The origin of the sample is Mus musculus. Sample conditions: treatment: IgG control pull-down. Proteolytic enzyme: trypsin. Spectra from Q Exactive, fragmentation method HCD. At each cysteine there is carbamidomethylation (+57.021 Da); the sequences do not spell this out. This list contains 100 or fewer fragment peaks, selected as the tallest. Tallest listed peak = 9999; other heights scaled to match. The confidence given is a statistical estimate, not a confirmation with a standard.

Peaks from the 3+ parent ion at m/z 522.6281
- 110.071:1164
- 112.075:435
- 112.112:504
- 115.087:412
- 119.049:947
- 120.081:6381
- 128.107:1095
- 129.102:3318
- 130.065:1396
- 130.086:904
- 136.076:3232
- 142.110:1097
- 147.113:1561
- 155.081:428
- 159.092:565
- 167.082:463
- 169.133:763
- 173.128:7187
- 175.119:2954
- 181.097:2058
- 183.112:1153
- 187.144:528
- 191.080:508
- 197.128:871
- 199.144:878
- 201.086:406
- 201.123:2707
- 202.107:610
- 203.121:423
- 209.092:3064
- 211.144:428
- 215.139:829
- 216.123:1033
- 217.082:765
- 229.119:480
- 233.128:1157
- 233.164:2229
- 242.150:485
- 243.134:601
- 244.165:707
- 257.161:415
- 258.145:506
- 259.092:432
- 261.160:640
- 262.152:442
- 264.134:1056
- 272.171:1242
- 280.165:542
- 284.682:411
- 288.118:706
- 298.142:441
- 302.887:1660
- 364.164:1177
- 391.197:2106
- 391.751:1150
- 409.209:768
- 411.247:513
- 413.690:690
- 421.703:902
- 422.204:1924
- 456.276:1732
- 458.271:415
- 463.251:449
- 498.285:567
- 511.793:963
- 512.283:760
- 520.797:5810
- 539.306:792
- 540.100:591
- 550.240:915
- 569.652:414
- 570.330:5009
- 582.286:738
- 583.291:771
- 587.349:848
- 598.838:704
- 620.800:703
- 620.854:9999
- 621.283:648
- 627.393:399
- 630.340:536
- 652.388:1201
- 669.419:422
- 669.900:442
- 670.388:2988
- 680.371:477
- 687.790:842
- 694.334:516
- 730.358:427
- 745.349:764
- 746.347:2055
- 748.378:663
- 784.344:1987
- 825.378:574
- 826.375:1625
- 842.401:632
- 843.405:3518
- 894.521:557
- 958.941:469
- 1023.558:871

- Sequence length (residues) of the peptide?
  Residue count: 13.

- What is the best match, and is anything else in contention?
  1. EPVTVQ[Deamidated]EILQRPR | confident

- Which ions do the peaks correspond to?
  175.119 = y1+, 209.092 = b2-H2O+, 272.171 = y2+, 391.751 = y6++, 409.209 = b4-H2O+, 411.247 = y3-NH3+, 456.276 = y7++, 511.793 = y8-H2O++, 512.283 = y8-NH3++, 520.797 = y8++, 539.306 = y4-NH3+, 570.330 = y9++, 620.854 = y10++, 652.388 = y5-NH3+, 669.419 = y5+, 670.388 = y11++, 894.521 = y7-NH3+, 1023.558 = y8-NH3+

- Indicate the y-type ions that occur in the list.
  y1, y2, y5, y6, y7, y8, y9, y10 and y11.

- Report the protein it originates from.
  Myosin-binding protein C, cardiac-type (Mybpc3, O70468), residues 956 to 968.